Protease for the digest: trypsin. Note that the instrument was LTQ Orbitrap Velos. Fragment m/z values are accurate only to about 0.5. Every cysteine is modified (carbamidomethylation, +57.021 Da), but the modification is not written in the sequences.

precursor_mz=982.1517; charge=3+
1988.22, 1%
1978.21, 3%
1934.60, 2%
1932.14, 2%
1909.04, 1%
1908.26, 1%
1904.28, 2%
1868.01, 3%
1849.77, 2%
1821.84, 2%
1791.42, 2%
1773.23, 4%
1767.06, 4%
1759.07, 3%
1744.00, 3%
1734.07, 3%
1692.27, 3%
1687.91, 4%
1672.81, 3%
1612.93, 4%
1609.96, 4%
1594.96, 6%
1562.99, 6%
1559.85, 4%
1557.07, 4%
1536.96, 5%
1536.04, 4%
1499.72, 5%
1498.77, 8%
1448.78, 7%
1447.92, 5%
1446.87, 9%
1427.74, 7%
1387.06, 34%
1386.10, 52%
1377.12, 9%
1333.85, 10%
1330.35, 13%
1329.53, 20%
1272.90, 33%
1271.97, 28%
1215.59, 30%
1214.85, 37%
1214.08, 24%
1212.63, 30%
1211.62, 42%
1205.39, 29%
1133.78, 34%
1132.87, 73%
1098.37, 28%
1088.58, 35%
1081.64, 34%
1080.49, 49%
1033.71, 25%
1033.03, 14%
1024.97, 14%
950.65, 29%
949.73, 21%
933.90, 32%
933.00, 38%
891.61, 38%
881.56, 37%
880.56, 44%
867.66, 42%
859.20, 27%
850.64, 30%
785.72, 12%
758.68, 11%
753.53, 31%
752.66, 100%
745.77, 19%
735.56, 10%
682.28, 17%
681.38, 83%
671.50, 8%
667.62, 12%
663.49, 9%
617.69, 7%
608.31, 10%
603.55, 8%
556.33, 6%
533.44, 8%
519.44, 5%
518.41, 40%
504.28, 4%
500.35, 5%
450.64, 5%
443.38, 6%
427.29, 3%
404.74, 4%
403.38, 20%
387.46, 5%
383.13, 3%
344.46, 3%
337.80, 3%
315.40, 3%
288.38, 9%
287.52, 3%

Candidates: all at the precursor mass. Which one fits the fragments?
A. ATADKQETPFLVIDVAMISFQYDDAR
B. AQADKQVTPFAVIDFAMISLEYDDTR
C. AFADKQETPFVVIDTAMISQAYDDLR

Choice C (AFADKQETPFVVIDTAMISQAYDDLR). Ion matches (b and y): 3 for A, 2 for B and 26 for C.

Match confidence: secure
Peak annotations: y2+ at 288.38, y3+ at 403.38, y4+ at 518.41, y5+ at 681.38, y6+ at 752.66, y7+ at 880.56, y9+ at 1080.49, y10+ at 1211.62, y13+ at 1498.77, b5+ at 533.44, b8+ at 891.61, b12+ at 1333.85, b12++ at 667.62, b13+ at 1446.87, b16+ at 1734.07, b16++ at 867.66, b17++ at 933.00, b18+ at 1978.21, b19++ at 1033.03, b21++ at 1132.87, b22++ at 1214.08, b23++ at 1271.97, b24++ at 1329.53, b25++ at 1386.10, y4-H2O+ at 500.35, y5-H2O+ at 663.49, y6-NH3+ at 735.56, y8-NH3+ at 950.65, y14-NH3+ at 1594.96, b22-H2O++ at 1205.39, y4+ isotope at 519.44, y5+ isotope at 682.28, y6+ isotope at 753.53, y9+ isotope at 1081.64, y10+ isotope at 1212.63, b13+ isotope at 1447.92, y13+ isotope at 1499.72